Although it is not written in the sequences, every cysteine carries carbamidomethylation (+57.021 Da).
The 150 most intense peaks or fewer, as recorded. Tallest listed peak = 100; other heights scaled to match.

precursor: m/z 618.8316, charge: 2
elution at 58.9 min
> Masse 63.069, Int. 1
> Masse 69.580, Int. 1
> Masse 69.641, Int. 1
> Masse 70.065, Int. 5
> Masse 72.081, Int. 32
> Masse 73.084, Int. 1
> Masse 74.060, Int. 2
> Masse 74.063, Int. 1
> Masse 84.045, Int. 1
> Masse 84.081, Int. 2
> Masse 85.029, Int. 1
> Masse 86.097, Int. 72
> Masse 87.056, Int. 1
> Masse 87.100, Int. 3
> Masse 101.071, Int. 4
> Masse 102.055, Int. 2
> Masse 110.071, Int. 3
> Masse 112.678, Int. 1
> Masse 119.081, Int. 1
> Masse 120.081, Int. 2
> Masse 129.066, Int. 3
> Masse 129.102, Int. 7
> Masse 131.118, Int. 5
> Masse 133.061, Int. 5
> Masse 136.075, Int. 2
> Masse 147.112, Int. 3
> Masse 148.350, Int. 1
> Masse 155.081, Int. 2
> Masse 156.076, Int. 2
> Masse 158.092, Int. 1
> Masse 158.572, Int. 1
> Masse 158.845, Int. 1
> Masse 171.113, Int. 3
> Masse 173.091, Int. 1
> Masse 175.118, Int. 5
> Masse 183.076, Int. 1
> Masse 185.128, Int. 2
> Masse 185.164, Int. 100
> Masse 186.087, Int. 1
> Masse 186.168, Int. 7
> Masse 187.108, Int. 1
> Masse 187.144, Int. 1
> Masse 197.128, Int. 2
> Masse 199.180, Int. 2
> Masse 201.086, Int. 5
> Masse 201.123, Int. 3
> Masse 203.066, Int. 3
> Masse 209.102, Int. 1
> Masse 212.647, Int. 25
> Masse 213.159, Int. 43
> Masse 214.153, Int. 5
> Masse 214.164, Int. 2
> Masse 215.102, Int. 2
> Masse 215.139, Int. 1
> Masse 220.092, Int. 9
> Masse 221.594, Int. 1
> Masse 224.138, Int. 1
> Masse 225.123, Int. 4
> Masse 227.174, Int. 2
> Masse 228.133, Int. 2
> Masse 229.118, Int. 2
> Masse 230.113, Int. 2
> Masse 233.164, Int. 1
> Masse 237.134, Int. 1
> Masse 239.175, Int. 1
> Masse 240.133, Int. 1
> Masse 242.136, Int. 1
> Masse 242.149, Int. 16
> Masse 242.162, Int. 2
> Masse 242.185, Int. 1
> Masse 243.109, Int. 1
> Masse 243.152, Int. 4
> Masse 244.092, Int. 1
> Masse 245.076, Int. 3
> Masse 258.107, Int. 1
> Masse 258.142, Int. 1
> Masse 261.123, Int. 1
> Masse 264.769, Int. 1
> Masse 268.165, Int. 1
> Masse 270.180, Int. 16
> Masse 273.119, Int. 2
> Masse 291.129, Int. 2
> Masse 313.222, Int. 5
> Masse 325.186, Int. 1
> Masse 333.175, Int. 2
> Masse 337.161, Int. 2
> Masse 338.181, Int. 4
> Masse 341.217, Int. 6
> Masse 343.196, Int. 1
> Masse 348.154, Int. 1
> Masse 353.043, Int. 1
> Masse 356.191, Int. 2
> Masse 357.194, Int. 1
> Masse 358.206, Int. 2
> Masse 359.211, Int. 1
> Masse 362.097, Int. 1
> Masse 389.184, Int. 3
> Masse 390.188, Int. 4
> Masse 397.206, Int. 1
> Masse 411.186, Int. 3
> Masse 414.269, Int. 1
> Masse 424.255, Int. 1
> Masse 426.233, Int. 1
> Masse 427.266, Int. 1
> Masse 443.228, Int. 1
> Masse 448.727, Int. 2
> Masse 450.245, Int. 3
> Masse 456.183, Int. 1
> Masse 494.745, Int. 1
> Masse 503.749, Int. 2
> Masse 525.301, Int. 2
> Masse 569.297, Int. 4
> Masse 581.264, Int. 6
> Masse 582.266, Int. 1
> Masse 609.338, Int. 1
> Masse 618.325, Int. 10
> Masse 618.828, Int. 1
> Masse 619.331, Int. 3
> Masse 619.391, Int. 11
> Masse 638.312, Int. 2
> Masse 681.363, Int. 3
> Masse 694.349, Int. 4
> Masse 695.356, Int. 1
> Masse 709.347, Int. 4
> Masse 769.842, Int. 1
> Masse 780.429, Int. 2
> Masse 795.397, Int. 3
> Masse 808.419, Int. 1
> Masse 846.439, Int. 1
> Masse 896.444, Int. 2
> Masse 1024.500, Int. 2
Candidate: VIGATTLNEYR (confidence 99%)
PTMs: none; Calculated monoisotopic mass: 1235.6510 Da; Bond coverage: 9 of 10; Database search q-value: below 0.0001; From protein: Heat shock protein (CNAG_07347, J9VL88); Protein positions: 321-331; Protein's organism: Cryptococcus neoformans; Order not shown by the fragments: N8-E9
Peaks accounted for: a2+ = 185.164 | L/I immonium = 86.097 | b2+ = 213.159 | V immonium = 72.081 | b3+ = 270.180 | IGA internal = 242.149 | a2+ M+1 = 186.168 | y4+ = 581.264 | b4+ = 341.217 | a4+ = 313.222 | y1+ = 175.118 | GA-CO internal = 101.071 | y10++ = 569.297 | y5+ = 694.349 | y2+ = 338.181 | GA internal = 129.066 | L/I immonium M+1 = 87.100 | y6+ = 795.397 | IG internal = 171.113 | Y immonium = 136.075 | y9+ = 1024.500 | y7+ = 896.444 | E immonium = 102.055 | b2+ M+1 = 214.164 | AT-H2O internal = 155.081 | T immonium = 74.060 | b6-H2O+ = 525.301 | LN internal = 228.133 | y9-H2O++ = 503.749 | TL-H2O internal = 197.128 | GAT internal = 230.113 | y7++ = 448.727 | NE internal = 244.092 | p++ = 618.828 | y4+ M+1 = 582.266 | a3+ = 242.185 | b5-H2O+ = 424.255 | AT internal = 173.091 | y5+ M+1 = 695.356 | TL internal = 215.139 | IGAT internal = 343.196 | E-H2O immonium = 84.045 | TL-CO internal = 187.144 | y1-NH3+ = 158.092 | V immonium M+1 = 73.084 | N immonium = 87.056

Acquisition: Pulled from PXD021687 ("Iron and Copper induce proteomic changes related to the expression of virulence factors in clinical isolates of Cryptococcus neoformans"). organism=Cryptococcus neoformans VNI. Sample conditions: strain: clinical isolate 2807 (VNI); material: cytoplasmic protein extract of yeast cells; medium: minimal medium. Digestion protease: trypsin. Spectra were acquired on Q Exactive HF.